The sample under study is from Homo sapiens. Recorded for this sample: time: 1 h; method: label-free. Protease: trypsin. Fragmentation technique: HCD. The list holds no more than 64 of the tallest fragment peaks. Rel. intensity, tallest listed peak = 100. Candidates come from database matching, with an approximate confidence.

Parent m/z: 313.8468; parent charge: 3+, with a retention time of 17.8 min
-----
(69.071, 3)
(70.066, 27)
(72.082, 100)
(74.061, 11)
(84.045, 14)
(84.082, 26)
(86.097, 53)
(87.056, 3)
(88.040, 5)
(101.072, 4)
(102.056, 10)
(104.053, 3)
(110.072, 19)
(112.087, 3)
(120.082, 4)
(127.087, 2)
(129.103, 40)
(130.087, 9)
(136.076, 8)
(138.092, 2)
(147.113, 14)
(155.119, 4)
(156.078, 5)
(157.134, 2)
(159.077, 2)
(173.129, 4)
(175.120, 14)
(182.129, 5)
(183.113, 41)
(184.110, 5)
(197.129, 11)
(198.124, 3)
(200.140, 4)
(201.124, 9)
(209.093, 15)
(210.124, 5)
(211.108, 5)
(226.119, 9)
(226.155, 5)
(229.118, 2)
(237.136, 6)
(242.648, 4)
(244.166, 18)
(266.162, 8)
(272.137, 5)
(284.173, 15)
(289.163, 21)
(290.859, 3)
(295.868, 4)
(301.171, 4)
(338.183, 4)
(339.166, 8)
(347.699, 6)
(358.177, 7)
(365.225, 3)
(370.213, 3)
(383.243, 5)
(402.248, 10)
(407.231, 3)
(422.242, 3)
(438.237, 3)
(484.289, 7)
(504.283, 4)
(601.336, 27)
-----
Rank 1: QVEVTVHK (firm)
Mods: none
Elemental formula: C41H70N12O13
Calculated monoisotopic mass: 938.5185 Da
Intensity explained: 47%
Cleavages seen: 4 of 7
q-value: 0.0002
Species: Homo sapiens
Precursor neutral mass: 938.519 Da
Stretches of unproven order: Q1-V4
Peak identities: 147.11 -> y1+; 74.06 -> y1++; 284.17 -> y2+; 383.24 -> y3+; 484.29 -> y4+; 242.65 -> y4++; 129.10 -> y1-H2O+; 130.09 -> y1-NH3+; 266.16 -> y2-H2O+; 347.70 -> y6-H2O++; 210.12 -> b2-H2O+; 211.11 -> b2-NH3+; 339.17 -> b3-H2O+; 438.24 -> b4-H2O+; 101.07 -> a1+; 200.14 -> a2+; 338.18 -> internal TVH; 72.08 -> imm V; 84.05 -> imm E-H2O; 84.08 -> imm K-NH3; 102.06 -> imm E; 110.07 -> imm H